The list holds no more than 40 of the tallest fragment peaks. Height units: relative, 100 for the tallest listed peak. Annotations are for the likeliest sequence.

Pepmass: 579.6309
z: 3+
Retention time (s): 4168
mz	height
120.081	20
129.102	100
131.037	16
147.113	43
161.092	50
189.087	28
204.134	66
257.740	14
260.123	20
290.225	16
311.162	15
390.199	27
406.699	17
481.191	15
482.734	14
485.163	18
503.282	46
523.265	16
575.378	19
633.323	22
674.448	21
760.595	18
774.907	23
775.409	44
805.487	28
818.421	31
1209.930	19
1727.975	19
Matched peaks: 147.113 y1, 204.134 y2, 390.199 y4, 503.282 y5, 774.907 y14(2+), 818.421 y15(2+), 189.087 b2, 260.123 b3, 129.102 y1-H2O, 161.092 a2, 120.081 imm F
Match: TSAIRSFQDEVLADGK
Confidence: 0.90
Lower-ranked matches: none
Formula: C74H121N21O27; From protein: Plastin-3 (LOC113498282, A0A7E5W093); Measured neutral mass: 1735.871 Da

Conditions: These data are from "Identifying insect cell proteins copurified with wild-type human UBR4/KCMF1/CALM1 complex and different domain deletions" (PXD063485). Origin (species): Trichoplusia ni. Cleavage enzyme: trypsin. Tandem mass spectra were obtained on Orbitrap Exploris 480 by means of HCD fragmentation.